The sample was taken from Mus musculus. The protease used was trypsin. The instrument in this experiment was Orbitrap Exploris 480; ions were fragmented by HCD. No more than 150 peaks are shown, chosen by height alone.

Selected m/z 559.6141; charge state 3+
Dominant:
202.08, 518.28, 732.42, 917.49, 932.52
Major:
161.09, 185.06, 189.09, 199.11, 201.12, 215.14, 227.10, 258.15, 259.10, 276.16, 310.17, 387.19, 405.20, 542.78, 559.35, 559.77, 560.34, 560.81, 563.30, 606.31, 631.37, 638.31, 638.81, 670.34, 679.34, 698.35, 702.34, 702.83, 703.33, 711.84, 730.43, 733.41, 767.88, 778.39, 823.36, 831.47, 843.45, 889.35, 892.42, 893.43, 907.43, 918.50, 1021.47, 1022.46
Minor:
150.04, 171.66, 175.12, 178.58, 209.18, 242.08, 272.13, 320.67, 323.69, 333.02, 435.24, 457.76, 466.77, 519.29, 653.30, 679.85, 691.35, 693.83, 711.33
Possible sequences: {"AALEQEKESQQLM[+15.9949]R": "near certain"}
PTMs: oxidation on M13 | Chemical formula: C68H117N21O26S | Backbone bonds with an ion: 8 of 13 | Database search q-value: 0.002 | Source protein: Early endosome antigen 1 (Eea1, Q8BL66) | Protein positions: 1184-1197 | Protein's organism: Mus musculus | Neutral mass: 1675.820 Da | Stretches of unproven order: E4-K7, L12-M13
Fragment assignments: 638.31 y10-NH3^2, 679.34 y11-CH4SO^2, 778.39 y6, 907.43 y7, 563.30 y4, 703.33 y11-NH3^2 isotope, 767.88 y12^2, 638.81 y10-NH3^2 isotope, 702.83 y11-NH3^2, 702.34 y11-H2O^2, 711.33 y11^2, 679.85 y11-CH4SO^2 isotope, 175.12 y1, 691.35 y5, 435.24 y3
Probable co-eluting peptide: SNGQTIIEEK/2 at m/z 559.79, with 202.08 b2, 259.10 b3, 276.16 y2, 405.20 y3, 518.28 y4, 631.37 y5, 732.42 y6, 917.49 y8